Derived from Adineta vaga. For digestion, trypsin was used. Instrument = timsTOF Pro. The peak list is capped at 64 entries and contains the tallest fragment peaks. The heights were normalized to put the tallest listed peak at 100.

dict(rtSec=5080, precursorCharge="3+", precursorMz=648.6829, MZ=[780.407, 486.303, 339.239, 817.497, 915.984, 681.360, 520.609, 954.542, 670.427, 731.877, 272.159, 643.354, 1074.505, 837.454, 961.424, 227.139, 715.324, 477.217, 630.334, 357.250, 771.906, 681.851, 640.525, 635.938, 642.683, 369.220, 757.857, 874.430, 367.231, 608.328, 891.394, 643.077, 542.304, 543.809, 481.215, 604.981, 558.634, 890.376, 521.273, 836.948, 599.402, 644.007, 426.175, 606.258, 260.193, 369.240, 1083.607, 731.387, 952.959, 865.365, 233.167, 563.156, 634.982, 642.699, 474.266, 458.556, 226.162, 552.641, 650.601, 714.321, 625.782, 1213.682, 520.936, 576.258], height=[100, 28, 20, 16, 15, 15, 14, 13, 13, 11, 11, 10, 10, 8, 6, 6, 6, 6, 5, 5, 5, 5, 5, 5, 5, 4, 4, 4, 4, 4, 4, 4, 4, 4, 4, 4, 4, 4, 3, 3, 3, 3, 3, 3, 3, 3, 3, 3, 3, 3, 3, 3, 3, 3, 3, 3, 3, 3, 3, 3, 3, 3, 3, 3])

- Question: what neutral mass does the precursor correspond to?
  Neutral mass = 3 × (m/z − 1.00728) = 1943.027 Da.

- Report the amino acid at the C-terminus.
  R, that is, arginine.

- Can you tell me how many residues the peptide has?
  Number of residues: 17.

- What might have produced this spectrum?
  LGTLPTFMEHFAIPITR 99%

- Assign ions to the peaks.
  272.159 (b3); 367.231 (b4-H2O); 477.217 (internal PTFM); 486.303 (y4); 542.304 (y9^2+); 606.258 (internal PTFME); 642.683 (precursor-H2O^3+); 670.427 (y6); 681.360 (y11^2+); 731.877 (y12^2+); 771.906 (y13-NH3^2+); 780.407 (y13^2+); 817.497 (y7); 836.948 (y14^2+); 915.984 (y16^2+); 954.542 (y8); 1083.607 (y9)

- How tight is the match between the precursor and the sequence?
  A theoretical m/z of 648.6852 puts the error at -3.6 ppm.

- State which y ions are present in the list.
  y4, y6, y7, y8, y9, y11, y12, y13, y14 and y16.

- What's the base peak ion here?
  The ion y13^2+ gives the peak at m/z 780.407; it corresponds to the last 13 residues (PTFMEHFAIPITR), charge 2+.